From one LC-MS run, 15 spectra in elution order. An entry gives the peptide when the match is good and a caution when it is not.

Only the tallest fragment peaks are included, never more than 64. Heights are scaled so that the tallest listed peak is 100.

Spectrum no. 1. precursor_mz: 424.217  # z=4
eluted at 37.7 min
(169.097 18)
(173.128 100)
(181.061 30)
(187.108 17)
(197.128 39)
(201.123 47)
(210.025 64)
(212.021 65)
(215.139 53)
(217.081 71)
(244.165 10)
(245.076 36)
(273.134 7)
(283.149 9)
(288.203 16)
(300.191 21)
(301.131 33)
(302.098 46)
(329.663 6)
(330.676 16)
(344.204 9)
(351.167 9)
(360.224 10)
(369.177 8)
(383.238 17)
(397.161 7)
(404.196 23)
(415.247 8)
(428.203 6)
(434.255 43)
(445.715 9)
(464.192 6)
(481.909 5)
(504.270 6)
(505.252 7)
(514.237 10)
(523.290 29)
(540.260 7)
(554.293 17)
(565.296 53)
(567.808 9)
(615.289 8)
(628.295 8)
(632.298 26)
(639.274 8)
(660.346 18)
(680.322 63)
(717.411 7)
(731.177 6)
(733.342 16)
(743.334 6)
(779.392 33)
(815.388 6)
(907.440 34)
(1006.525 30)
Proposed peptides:
1. VDENTKVQVDMMKR at M+1 (0.99)
Interpreted peaks: 187.108 a2 | 283.149 y4^2+ | 434.255 y3 | 445.715 y7-17^2+ | 565.296 y4 | 567.808 y9^2+ | 680.322 y5 | 779.392 y6 | 907.440 y7 | 1006.525 y8

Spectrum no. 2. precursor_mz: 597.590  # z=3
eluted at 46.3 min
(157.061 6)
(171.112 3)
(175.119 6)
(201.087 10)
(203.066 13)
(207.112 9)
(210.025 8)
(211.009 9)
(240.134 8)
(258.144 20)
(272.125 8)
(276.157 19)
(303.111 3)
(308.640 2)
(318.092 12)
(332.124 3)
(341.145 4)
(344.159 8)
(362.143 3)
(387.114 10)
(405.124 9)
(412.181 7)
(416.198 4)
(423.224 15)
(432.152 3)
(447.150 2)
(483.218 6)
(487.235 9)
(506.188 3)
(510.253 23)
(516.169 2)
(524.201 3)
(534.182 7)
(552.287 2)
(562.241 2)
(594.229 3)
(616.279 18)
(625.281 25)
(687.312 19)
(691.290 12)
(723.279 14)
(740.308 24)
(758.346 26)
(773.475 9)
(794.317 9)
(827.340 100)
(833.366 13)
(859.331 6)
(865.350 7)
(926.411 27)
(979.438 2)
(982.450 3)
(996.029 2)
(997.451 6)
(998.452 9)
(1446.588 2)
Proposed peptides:
1. KM[Dioxidation]C[Carbamidomethyl]AAEAAVSDDSFEK (0.85)
Interpreted peaks: 171.112 internal AV | 201.087 internal AE | 203.066 internal SD | 258.144 y2-18 | 272.125 internal AAE | 276.157 y2 | 303.111 internal C[Carbamidomethyl]AA | 318.092 internal SDD | 362.143 b6^2+ | 405.124 internal SDDS | 423.224 y3 | 432.152 internal C[Carbamidomethyl]AAE | 510.253 y4 | 594.229 b5 | 625.281 y5 | 723.279 b6 | 740.308 y6 | 794.317 b7 | 827.340 y7 | 865.350 b8 | 926.411 y8 | 979.438 y9-18 | 997.451 y9

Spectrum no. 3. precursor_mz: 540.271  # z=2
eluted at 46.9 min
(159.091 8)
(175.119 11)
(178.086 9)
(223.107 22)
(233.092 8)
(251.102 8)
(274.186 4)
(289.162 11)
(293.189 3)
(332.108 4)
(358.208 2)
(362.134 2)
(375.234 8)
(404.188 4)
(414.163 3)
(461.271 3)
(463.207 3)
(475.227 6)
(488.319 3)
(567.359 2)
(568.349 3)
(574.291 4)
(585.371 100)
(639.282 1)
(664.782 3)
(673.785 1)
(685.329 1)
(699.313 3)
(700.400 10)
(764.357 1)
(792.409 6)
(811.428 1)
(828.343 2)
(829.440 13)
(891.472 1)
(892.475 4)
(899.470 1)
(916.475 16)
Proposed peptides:
1. YSEDPITVR (0.99)
Interpreted peaks: 175.119 y1 | 223.107 a2 | 233.092 b2-18 | 251.102 b2 | 274.186 y2 | 293.189 y5^2+ | 332.108 internal SED | 358.208 y3-17 | 362.134 b3-18 | 375.234 y3 | 488.319 y4 | 567.359 y5-18 | 568.349 y5-17 | 585.371 y5 | 700.400 y6 | 811.428 y7-18 | 829.440 y7 | 916.475 y8

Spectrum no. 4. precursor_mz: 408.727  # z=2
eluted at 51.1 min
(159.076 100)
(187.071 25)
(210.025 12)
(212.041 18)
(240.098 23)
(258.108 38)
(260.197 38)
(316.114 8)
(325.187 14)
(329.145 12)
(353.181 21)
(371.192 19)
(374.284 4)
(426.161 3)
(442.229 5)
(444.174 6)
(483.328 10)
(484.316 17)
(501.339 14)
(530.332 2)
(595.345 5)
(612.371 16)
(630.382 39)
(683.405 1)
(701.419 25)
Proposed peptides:
1. N[Deamidated]AEQILK (0.99)
Interpreted peaks: 159.076 a2 | 187.071 b2 | 240.098 internal EQ-18 | 258.108 internal EQ | 260.197 y2 | 316.114 b3 | 329.145 internal AEQ | 353.181 internal EQI-18 | 371.192 internal EQI | 426.161 b4-18 | 442.229 internal AEQI | 444.174 b4 | 483.328 y4-18 | 484.316 y4-17 | 501.339 y4 | 612.371 y5-18 | 630.382 y5 | 683.405 y6-18 | 701.419 y6

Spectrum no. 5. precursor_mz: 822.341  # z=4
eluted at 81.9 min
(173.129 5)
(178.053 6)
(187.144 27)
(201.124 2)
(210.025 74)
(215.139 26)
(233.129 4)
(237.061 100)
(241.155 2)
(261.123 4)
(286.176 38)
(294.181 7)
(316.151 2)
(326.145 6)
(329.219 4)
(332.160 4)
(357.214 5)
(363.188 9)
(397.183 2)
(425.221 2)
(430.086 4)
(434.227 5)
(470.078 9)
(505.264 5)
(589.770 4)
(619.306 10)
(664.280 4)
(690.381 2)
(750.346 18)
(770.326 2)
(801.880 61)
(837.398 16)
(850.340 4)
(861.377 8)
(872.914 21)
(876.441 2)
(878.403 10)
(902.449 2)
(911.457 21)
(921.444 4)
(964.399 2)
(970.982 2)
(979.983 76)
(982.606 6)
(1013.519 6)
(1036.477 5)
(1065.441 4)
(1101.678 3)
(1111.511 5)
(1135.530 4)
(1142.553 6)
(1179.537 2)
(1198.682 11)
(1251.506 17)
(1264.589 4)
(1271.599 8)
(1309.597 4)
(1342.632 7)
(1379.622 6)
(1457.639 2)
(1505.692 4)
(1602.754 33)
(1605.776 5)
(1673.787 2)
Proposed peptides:
1. FDYTHWNTGEPNNAGEGEDC[Carbamidomethyl]LQMNAASEK at M+1 (0.45)
2. FDYTHWNTGEPNN[Deamidated]AGEGEDC[Carbamidomethyl]LQMNAASEK (0.25)
3. FDYTHWNTGEPN[Deamidated]NAGEGEDC[Carbamidomethyl]LQMNAASEK (0.20)
Deamidation and a 13C precursor both add about 1 Da.
Interpreted peaks (first sequence): 363.188 y3 | 434.227 y4 | 505.264 y5 | 619.306 y6 | 664.280 b5 | 750.346 y7 | 850.340 b6 | 861.377 y8-17 | 878.403 y8 | 964.399 b7 | 1065.441 b8 | 1251.506 b10

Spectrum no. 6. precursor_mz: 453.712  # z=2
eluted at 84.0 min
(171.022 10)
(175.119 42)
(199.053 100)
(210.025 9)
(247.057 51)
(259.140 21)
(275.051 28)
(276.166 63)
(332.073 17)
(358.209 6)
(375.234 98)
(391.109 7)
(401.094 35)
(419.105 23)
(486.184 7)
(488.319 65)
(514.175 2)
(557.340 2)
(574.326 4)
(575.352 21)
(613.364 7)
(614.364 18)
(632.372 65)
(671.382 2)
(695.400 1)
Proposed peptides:
1. C[Pyro-carbamidomethyl]MGSLVTR (0.75)
Interpreted peaks: 175.119 y1 | 247.057 a2 | 259.140 y2-17 | 275.051 b2 | 276.166 y2 | 332.073 b3 | 358.209 y3-17 | 375.234 y3 | 391.109 a4 | 401.094 b4-18 | 419.105 b4 | 488.319 y4 | 514.175 b5-18 | 557.340 y5-18 | 575.352 y5 | 614.364 y6-18 | 632.372 y6

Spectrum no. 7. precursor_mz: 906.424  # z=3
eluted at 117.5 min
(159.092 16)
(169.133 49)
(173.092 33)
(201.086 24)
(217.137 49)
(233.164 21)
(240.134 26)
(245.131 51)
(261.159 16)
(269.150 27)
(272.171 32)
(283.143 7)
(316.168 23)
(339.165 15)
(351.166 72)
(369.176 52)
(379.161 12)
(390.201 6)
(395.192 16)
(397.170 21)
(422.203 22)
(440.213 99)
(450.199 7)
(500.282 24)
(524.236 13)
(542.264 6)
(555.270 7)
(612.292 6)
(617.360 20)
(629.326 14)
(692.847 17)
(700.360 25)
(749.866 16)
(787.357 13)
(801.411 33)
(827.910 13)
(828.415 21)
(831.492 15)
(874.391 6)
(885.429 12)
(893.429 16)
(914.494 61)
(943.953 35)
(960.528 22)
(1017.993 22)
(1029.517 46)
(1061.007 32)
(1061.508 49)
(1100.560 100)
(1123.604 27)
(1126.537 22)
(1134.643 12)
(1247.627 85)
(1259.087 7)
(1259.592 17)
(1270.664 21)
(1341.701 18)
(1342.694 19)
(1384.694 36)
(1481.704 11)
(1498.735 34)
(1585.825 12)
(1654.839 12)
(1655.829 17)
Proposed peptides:
1. AEN[Ammonia-loss]GLESFTMGVNHFADLTAEEVPR (0.70)
Interpreted peaks: 173.092 a2 | 201.086 b2 | 272.171 y2 | 397.170 internal EN[Ammonia-loss]GL | 450.199 b5-18 | 500.282 y4 | 542.264 y10-17^2+ | 612.292 y5-17 | 629.326 y5 | 692.847 y12^2+ | 700.360 y6 | 749.866 y13^2+ | 801.411 y7 | 827.910 y15^2+ | 828.415 y15^2+ isotope | 893.429 y16^2+ | 914.494 y8 | 943.953 y17^2+ | 1029.517 y9 | 1061.007 y19^2+ | 1061.508 y19^2+ isotope | 1100.560 y10 | 1247.627 y11 | 1259.087 y23^2+ | 1259.592 y23^2+ isotope | 1384.694 y12 | 1481.704 y13-17 | 1498.735 y13 | 1654.839 y15 | 1655.829 y15 isotope

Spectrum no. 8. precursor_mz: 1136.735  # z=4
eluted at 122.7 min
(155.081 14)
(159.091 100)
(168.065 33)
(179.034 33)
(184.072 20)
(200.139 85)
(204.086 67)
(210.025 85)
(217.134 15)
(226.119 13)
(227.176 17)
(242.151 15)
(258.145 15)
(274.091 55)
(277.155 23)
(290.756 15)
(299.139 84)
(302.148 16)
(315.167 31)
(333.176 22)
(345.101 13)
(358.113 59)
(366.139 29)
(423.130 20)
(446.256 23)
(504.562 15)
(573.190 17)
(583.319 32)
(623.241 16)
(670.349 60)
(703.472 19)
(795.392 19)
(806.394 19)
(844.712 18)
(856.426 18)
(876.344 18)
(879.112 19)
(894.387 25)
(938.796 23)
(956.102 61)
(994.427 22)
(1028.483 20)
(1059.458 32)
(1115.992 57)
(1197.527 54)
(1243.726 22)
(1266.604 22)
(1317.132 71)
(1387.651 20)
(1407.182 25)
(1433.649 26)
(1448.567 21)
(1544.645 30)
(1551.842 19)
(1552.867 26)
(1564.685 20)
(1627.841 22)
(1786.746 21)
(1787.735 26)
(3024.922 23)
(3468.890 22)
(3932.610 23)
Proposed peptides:
1. YYSC[Carbamidomethyl]GPFGC[Carbamidomethyl]WAVNKN[Deamidated]DDIYLMSLNQDC[Carbamidomethyl]QNNGWSHIEGK at M+2 (0.45)
2. YYSC[Carbamidomethyl]GPFGC[Carbamidomethyl]WAVN[Deamidated]KNDDIYLMSLNQDC[Carbamidomethyl]QNNGWSHIEGK at M+2 (0.30)
3. YYSC[Carbamidomethyl]GPFGC[Carbamidomethyl]WAVNKNDDIYLMSLNQDC[Carbamidomethyl]QNNGWSHIEGK at M+3 (0.15)
Deamidation and a 13C precursor both add about 1 Da.
Interpreted peaks (first sequence): 159.091 imm. W | 299.139 a2 | 302.148 internal GPF | 315.167 y3-18 | 333.176 y3 | 446.256 y4 | 583.319 y5 | 670.349 y6 | 856.426 y7 | 1059.458 y18^2+ | 1115.992 y19^2+ | 1197.527 y20^2+ | 1448.567 b12 | 1544.645 y13 | 1786.746 y15 | 1787.735 b15-18

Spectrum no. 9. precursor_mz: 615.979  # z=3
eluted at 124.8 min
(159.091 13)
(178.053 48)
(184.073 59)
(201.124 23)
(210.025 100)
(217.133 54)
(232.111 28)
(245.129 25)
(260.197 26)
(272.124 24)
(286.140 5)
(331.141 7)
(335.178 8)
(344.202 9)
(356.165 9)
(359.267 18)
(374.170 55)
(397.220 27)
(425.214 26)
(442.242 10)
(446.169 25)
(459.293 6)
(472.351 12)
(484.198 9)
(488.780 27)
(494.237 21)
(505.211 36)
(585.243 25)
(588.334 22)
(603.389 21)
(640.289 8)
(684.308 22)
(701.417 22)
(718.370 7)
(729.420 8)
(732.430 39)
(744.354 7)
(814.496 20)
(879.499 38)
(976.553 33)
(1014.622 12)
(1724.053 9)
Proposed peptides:
1. TH[Oxidation]GIC[Carbamidomethyl]VADPFEMIVLK (0.70)
Interpreted peaks: 260.197 y2 | 286.140 internal VAD | 331.141 internal GIC[Carbamidomethyl] | 344.202 internal MIV | 359.267 y3 | 374.170 internal PFE | 397.220 a4 | 425.214 b4 | 446.169 internal C[Carbamidomethyl]VAD | 472.351 y4 | 484.198 internal H[Oxidation]GIC[Carbamidomethyl] | 488.780 y8^2+ | 505.211 internal PFEM | 585.243 b5 | 603.389 y5 | 684.308 b6 | 732.430 y6 | 879.499 y7 | 976.553 y8

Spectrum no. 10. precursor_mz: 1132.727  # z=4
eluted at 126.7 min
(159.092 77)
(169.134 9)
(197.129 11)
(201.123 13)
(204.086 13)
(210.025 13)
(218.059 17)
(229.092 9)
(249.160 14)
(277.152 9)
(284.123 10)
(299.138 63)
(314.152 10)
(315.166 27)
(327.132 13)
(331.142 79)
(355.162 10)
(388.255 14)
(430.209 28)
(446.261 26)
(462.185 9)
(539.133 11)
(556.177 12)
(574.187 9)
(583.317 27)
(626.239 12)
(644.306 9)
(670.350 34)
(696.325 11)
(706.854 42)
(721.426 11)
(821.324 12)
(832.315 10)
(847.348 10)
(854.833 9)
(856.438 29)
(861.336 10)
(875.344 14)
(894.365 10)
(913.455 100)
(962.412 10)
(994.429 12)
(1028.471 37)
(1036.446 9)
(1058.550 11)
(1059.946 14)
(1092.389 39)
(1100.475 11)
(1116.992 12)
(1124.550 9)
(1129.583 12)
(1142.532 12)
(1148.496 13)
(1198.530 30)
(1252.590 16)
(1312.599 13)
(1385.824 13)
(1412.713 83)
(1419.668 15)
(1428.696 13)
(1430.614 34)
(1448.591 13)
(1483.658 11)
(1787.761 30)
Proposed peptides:
1. YYSC[Carbamidomethyl]GPFGC[Carbamidomethyl]WAVNNNDDIYLMSLNQDC[Carbamidomethyl]QNN[Deamidated]GWSHIEGK (0.90)
Interpreted peaks: 159.092 imm. W | 201.123 internal SL | 218.059 internal C[Carbamidomethyl]G | 229.092 internal NN | 249.160 internal IY-28 | 277.152 internal IY | 299.138 a2 | 315.166 y3-18 | 327.132 b2 | 331.142 internal GWS | 446.261 y4 | 556.177 b4-18 | 574.187 b4 | 583.317 y5 | 670.350 y6 | 847.348 a7 | 856.438 y7 | 875.344 b7 | 894.365 y15^2+ | 913.455 y8 | 994.429 y17^2+ | 1028.471 y9 | 1059.946 y18^2+ | 1092.389 b9 | 1142.532 y10 | 1252.590 y11-18 | 1430.614 y12 | 1448.591 b12 | 1483.658 y25^2+ | 1787.761 y15

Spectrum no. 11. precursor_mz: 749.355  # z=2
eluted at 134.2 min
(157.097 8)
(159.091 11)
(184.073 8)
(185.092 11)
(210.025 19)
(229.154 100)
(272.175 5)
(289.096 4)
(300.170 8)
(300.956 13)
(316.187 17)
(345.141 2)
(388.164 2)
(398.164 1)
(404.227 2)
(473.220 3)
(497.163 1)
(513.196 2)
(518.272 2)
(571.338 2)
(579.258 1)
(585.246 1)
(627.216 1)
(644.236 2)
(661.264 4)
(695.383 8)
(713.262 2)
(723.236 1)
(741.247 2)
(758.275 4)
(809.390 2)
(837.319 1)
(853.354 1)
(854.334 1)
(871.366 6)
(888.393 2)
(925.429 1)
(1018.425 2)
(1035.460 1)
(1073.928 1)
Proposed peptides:
1. ANTENMNIFFSPL (0.90)
Interpreted peaks: 157.097 internal SP-28 | 185.092 internal SP | 229.154 y2 | 316.187 y3 | 345.141 internal NTE | 473.220 internal NMNI | 513.196 b5-17 | 644.236 b6-17 | 661.264 b6 | 758.275 b7-17 | 871.366 b8-17 | 888.393 b8 | 1018.425 b9-17 | 1035.460 b9

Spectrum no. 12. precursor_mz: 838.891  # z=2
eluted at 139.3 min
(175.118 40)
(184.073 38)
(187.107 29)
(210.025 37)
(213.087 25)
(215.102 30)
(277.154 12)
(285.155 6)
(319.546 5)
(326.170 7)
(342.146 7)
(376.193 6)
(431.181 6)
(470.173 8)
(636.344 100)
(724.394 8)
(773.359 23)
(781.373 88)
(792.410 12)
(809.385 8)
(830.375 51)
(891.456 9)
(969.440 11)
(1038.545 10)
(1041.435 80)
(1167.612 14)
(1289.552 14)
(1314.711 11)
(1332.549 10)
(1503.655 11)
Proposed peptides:
1. DVLSGMGMLDIFSNR with a sodium ion in place of a proton (+21.982 Da); the site is not settled (0.40)
Interpreted peaks: 175.118 y1 | 187.107 a2 | 215.102 b2 | 376.193 y3 | 636.344 y5 | 773.359 y6 | 781.373 y14^2+ | 830.375 prec-17^2+ | 1041.435 b10

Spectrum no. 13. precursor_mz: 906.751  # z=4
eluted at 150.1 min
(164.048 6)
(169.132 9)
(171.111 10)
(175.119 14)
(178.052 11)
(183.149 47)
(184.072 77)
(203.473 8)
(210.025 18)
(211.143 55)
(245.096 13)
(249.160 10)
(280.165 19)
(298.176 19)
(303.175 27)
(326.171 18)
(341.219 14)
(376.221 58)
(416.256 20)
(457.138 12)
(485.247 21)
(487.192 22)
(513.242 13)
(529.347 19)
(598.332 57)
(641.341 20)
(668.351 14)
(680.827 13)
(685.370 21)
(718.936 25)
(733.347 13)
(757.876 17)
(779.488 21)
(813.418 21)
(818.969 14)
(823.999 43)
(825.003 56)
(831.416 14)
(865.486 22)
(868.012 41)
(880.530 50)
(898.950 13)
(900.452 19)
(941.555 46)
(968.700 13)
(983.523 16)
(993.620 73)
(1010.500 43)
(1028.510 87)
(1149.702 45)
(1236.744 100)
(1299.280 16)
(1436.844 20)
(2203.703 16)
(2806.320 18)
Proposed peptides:
1. LYAHLSQSQPM[Oxidation]QNLLFSPISISGVLTHLLLGAR at M+3 (0.30)
2. LYAHLSQSQPM[Oxidation]KN[Deamidated]LLFSPISISGVLTHLLLGAR at M+2 (0.30)
3. LYAHLSQSQPM[Oxidation]KNLLFSPISISGVLTHLLLGAR at M+3 (0.25)
Interpreted peaks (first sequence): 171.111 internal LG | 175.119 y1 | 183.149 internal PI-28 | 211.143 internal PI | 245.096 internal PM[Oxidation] | 249.160 a2 | 280.165 internal SPI-18 | 298.176 internal SPI | 303.175 y3 | 341.219 internal NLL | 416.256 y4 | 485.247 b4 | 487.192 internal PM[Oxidation]QN | 529.347 y5 | 598.332 b5 | 685.370 b6 | 718.936 y14^2+ | 779.488 y7 | 813.418 b7 | 823.999 y16^2+ | 880.530 y8 | 900.452 b8 | 993.620 y9 | 1010.500 b9-18 | 1028.510 b9 | 1149.702 y11 | 1236.744 y12 | 1436.844 y14

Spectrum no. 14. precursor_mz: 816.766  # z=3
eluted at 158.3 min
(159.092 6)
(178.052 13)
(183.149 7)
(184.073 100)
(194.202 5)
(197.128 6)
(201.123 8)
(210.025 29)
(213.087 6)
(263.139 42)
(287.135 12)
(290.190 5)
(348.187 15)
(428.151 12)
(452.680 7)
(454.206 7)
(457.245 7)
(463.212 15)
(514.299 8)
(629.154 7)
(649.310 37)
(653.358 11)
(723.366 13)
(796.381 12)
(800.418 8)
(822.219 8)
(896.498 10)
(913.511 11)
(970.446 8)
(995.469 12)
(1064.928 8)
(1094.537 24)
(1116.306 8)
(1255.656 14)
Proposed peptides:
1. [Carbamyl]-KDPVGLFLLDNVVAQFSVDGSGK (0.75)
2. K[Carbamyl]DPVGLFLLDNVVAQFSVDGSGK (0.10)
The fragments leave the site open.
Interpreted peaks (first sequence): 287.135 b2 | 348.187 y4 | 454.206 y9-17^2+ | 463.212 y5 | 514.299 internal PVGLF | 649.310 y7 | 653.358 b6 | 796.381 y8 | 800.418 b7 | 896.498 b8-17 | 913.511 b8 | 995.469 y10 | 1094.537 y11 | 1255.656 b11

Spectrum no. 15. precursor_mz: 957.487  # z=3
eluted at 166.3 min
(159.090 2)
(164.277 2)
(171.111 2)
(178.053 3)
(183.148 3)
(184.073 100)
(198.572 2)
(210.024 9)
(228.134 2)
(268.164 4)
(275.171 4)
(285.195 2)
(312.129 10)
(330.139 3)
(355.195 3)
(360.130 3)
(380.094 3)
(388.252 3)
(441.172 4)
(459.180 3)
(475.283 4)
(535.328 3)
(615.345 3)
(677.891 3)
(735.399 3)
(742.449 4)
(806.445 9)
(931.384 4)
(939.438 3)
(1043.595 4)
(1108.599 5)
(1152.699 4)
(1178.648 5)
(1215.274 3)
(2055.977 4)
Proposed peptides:
1. [Carbamyl]-ANTENMNIFFSPLGIATSLAM[Oxidation]LSLGAK (0.40)
Interpreted peaks: 268.164 internal PLG | 275.171 y3 | 312.129 b3-18 | 330.139 b3 | 355.195 internal SPLG | 360.130 internal NMN | 388.252 y4 | 441.172 b4-18 | 459.180 b4 | 475.283 y5 | 735.399 y7 | 806.445 y8 | 931.384 b8 | 1043.595 y11-64 | 1178.648 y12

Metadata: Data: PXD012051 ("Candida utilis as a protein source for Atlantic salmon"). The sample was obtained from Salmo salar. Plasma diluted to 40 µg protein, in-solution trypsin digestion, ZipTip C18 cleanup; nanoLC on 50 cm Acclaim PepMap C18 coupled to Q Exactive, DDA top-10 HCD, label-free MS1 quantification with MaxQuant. Sample details: material: blood plasma. Proteolytic enzyme: trypsin. Instrument for these spectra: Q Exactive.